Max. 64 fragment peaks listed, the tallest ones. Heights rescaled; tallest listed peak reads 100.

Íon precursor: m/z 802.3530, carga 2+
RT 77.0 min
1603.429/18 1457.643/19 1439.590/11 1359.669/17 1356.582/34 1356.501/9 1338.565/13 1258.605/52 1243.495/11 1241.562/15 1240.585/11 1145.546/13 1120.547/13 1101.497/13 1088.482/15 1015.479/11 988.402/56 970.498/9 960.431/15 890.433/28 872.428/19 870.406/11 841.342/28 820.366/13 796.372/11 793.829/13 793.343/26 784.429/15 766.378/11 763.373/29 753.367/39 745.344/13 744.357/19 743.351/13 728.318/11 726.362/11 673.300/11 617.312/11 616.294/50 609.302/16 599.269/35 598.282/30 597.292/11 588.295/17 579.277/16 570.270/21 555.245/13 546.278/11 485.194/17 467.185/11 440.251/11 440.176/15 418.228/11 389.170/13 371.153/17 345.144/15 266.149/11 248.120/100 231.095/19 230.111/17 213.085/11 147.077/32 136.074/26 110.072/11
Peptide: SATENIFGS(+79.97)AQGLTQ - 99%
Modified residues: phosphorylation on S9; Elemental formula: C64H103N18O28P; Theoretical neutral mass: 1602.6927 Da; Mass error: -0.8 ppm; Explained intensity: 64%; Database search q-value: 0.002; Neutral mass: 1602.691 Da; Specificity: one end was not made by the enzyme; Residues the ladder does not order: S1-E4, G8-A10
Peaks accounted for:
1603.429/18(none) 1457.643/19(b14) 1439.590/11(none) 1359.669/17(b14-H3PO4) 1356.582/34(b13) 1356.501/9(none) 1338.565/13(b13-H2O) 1258.605/52(b13-H3PO4) 1243.495/11(b12) 1241.562/15(none) 1240.585/11(none) 1145.546/13(none) 1120.547/13(none) 1101.497/13(y10) 1088.482/15(b11-H3PO4) 1015.479/11(none) 988.402/56(y9) 970.498/9(none) 960.431/15(b10-H3PO4) 890.433/28(y9-H3PO4) 872.428/19(none) 870.406/11(none) 841.342/28(y8) 820.366/13(none) 796.372/11(none) 793.829/13(prec-NH3++) 793.343/26(prec-H2O++) 784.429/15(none) 766.378/11(none) 763.373/29(b7) 753.367/39(prec-H3PO4++) 745.344/13(b7-H2O) 744.357/19(none) 743.351/13(none) 728.318/11(none) 726.362/11(none) 673.300/11(none) 617.312/11(none) 616.294/50(b6) 609.302/16(none) 599.269/35(b6-NH3) 598.282/30(b6-H2O) 597.292/11(none) 588.295/17(a6) 579.277/16(none) 570.270/21(none) 555.245/13(none) 546.278/11(y5) 485.194/17(b5-H2O) 467.185/11(none) 440.251/11(none) 440.176/15(none) 418.228/11(y4) 389.170/13(b4) 371.153/17(b4-H2O) 345.144/15(none) 266.149/11(none) 248.120/100(y2) 231.095/19(y2-NH3) 230.111/17(y2-H2O) 213.085/11(none) 147.077/32(y1) 136.074/26(none) 110.072/11(none)

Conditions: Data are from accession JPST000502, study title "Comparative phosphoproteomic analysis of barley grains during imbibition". Sample conditions: organism: Hordeum vulgare; strain: Golden Promise; material: embryo; extract: phosphopeptide enrichment (HAMMOC, titania). Protein cleavage by trypsin. The mass spectrometer was TripleTOF 5600.